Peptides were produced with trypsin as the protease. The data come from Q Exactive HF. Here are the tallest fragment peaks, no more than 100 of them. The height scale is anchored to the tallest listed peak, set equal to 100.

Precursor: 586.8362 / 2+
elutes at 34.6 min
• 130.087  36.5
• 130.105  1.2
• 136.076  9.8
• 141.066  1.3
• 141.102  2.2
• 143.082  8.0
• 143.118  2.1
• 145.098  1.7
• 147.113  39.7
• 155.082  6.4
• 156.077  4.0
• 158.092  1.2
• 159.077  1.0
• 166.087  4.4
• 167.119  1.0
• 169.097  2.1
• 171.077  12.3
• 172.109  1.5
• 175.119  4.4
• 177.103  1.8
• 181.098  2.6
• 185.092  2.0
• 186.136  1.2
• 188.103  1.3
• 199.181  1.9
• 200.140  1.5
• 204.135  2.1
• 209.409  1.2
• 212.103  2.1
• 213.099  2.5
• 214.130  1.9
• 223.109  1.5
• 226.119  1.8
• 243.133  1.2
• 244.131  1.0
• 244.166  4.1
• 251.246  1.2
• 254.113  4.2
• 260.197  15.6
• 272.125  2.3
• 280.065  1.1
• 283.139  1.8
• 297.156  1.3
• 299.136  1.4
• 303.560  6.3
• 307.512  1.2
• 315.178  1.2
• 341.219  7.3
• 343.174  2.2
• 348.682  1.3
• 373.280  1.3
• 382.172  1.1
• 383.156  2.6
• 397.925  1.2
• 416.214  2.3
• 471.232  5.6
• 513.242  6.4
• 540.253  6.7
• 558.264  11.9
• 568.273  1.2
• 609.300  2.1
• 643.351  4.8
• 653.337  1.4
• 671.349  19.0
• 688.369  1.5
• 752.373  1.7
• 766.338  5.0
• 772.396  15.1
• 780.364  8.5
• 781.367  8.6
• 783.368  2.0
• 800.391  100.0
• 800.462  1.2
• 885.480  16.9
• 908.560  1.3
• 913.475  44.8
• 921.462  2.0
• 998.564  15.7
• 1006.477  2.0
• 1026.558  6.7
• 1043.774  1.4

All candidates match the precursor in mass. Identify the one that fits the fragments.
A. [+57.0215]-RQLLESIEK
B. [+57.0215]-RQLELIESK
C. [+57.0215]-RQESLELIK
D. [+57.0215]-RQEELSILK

Pick C, [+57.0215]-RQESLELIK.

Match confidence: fairly confident
Fragment ions:
y1	147.11
y2	260.20
y3	373.28
b1	214.13
b3	471.23
b4	558.26
b5	671.35
b6	800.39
b7	913.48
b8	1026.56
y1-NH3	130.09
b4-H2O	540.25
b5-H2O	653.34
b6-NH3	783.37
a1	186.14
a5	643.35
a6	772.40
a7	885.48
a8	998.56
internal LE	243.13